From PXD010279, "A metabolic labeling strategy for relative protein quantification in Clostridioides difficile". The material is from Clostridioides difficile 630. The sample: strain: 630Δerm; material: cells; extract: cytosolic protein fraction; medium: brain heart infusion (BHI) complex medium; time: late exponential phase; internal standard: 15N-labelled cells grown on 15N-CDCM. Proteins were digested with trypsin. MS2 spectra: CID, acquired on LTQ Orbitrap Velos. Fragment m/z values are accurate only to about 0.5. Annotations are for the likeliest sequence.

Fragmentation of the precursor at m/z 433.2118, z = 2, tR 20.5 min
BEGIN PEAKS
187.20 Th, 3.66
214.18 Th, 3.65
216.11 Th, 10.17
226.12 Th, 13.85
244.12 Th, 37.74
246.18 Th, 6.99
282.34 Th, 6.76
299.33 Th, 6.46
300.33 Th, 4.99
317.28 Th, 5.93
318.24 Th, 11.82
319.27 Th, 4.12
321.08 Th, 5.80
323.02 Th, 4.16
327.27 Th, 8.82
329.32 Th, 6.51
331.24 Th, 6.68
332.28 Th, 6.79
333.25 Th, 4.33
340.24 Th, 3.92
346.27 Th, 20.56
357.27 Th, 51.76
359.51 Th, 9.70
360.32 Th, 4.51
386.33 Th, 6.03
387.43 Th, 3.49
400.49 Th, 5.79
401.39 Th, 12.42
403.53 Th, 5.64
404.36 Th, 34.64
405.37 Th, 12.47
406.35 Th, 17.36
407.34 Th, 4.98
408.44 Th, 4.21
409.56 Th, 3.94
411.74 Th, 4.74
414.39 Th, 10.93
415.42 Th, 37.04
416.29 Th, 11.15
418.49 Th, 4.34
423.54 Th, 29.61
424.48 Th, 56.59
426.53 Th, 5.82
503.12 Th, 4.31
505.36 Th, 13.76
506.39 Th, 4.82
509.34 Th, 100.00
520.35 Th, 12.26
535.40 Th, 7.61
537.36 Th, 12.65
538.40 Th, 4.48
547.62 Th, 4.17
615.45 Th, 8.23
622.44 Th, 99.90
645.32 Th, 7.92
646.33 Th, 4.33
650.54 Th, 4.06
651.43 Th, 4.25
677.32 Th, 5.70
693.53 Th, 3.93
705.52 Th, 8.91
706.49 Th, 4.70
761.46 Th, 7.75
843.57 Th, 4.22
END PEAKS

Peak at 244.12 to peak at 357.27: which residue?
The spacing comes out at 113.15. That corresponds to leucine or isoleucine (L/I), residue mass 113.08.

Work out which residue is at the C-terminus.
R, arginine.

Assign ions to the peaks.
346.27: y3 +GNR; 509.34: y4 +Y; 622.44: y5 +I; 244.12: b2 +NE; 357.27: b3 +I; 520.35: b4 +Y; 226.12: b2-H2O; 340.24: b3-NH3; 216.11: a2; 424.48: precursor-H2O^2

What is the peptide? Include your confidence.
NEIYGNR (0.90)

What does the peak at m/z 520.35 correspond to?
m/z: 520.35 | Ion: b4 | Description: the first 4 residues (NEIY), charge 1+